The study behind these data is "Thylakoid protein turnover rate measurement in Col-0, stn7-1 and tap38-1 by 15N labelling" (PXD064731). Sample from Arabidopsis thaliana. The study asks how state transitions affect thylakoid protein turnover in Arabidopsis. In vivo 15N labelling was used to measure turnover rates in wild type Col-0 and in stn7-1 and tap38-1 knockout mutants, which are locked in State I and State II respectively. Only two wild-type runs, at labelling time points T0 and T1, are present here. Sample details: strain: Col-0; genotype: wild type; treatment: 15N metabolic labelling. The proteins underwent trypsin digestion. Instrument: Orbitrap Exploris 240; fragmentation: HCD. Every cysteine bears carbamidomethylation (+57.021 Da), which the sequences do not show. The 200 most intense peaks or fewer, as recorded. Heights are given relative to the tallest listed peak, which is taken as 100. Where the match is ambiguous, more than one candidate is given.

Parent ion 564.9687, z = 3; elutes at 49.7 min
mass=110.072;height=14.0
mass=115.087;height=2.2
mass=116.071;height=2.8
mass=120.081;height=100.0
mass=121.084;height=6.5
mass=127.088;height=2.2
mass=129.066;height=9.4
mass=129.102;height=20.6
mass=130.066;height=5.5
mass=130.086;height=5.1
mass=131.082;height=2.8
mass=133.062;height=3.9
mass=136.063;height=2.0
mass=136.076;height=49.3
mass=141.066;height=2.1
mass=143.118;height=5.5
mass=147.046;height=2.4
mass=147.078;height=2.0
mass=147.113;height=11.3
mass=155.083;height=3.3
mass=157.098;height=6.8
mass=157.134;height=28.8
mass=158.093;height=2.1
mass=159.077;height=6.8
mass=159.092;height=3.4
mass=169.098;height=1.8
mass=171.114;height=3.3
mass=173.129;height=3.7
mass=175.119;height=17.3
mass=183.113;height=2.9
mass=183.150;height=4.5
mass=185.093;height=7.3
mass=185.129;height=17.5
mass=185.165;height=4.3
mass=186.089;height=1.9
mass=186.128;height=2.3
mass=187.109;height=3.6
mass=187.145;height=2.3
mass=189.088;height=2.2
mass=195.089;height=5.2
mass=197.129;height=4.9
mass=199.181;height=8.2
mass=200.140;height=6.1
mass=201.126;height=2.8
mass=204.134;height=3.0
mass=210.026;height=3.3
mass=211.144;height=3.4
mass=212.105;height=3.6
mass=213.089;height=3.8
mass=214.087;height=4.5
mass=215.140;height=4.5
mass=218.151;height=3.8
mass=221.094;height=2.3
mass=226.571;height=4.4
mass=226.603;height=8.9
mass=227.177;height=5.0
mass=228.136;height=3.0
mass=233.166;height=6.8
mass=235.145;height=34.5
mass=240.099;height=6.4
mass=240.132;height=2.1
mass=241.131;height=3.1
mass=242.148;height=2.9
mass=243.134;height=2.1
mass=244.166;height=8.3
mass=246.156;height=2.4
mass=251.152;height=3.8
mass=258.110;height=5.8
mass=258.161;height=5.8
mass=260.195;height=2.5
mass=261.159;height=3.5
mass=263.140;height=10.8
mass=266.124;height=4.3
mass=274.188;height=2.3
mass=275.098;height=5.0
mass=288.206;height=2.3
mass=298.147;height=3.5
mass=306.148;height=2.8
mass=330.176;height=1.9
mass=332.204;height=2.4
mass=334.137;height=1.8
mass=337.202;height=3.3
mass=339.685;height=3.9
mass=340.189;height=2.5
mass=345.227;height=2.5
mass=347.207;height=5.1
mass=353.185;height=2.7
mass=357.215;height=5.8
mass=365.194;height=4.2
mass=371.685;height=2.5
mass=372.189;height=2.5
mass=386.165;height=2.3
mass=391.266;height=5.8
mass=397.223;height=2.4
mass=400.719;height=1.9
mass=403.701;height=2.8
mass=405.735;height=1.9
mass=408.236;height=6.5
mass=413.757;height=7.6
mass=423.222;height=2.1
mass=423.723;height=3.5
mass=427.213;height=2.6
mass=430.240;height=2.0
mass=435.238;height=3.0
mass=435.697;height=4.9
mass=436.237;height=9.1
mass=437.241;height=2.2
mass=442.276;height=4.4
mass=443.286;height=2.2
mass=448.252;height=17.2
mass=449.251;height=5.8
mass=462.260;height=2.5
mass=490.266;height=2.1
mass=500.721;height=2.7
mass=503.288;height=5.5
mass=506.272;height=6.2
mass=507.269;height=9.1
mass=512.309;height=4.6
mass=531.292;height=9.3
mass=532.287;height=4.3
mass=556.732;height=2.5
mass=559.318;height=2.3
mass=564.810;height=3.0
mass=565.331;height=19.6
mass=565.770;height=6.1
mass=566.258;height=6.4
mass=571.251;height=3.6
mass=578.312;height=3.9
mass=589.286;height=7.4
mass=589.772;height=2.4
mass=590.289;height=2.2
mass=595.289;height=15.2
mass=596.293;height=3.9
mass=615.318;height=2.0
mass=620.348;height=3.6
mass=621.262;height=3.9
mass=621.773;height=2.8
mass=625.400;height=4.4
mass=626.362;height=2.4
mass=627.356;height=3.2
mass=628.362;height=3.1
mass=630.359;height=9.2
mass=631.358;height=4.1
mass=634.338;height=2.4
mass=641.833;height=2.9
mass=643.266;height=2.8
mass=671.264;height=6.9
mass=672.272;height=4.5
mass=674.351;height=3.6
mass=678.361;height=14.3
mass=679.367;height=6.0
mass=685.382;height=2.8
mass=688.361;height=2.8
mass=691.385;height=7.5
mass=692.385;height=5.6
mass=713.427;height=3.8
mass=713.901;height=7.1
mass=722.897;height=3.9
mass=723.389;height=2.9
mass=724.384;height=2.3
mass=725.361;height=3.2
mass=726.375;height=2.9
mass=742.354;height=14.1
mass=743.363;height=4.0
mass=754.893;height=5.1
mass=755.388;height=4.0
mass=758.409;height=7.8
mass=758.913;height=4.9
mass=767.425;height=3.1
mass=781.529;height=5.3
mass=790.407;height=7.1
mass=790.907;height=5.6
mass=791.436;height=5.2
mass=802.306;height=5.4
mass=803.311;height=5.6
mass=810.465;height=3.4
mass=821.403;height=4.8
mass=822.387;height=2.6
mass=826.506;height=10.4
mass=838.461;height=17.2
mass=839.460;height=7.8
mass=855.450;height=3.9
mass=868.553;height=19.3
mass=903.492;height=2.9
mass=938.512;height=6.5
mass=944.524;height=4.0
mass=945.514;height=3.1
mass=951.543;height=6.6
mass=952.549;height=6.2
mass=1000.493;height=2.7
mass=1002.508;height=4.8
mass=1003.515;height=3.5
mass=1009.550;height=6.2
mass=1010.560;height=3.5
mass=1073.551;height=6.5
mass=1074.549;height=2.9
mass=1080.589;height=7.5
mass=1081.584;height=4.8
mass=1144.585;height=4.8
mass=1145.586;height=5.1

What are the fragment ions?
y1: 175.12
y2: 246.16
y3: 347.21
y4: 448.25
y5: 595.29
y5++: 298.15
y6: 742.35
y6++: 371.69
y7: 855.45
y8: 1002.51
y9: 1073.55
y10: 1144.59
y13++: 726.38
y14++: 754.89
y15++: 790.41
b2: 185.13
b3: 242.15
b7: 620.35
b8: 691.39
b9: 838.46
b10: 951.54
y1-NH3: 158.09
y3-NH3: 330.18
y4-H2O: 430.24
y5-CH4SO: 531.29
y6-CH4SO: 678.36
y6-CH4SO++: 339.69
y8-CH4SO: 938.51
y9-CH4SO: 1009.55
y15-CH4SO++: 758.41
b11-H2O: 1080.59
a2: 157.13
a9: 810.47
int(GLG): 228.14
int(GHA): 266.12
int(GLGH): 365.19
int(HAAF): 427.21
imm. H: 110.07
imm. F: 120.08
imm. F 13C: 121.08
y6-CH4SO++ 13C: 340.19
y5 13C: 596.29
y6-CH4SO 13C: 679.37
b8 13C: 692.39
y6 13C: 743.36
y14++ 13C: 755.39
y15-CH4SO++ 13C: 758.91
y15++ 13C: 790.91
b9 13C: 839.46
b10 13C: 952.55
y8 13C: 1003.52
y9-CH4SO 13C: 1010.56
y9 13C: 1074.55
b11-H2O 13C: 1081.58
y10 13C: 1145.59

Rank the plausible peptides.
LAGLGHAAFLFM[Oxidation]TTAR
Certainty: 99%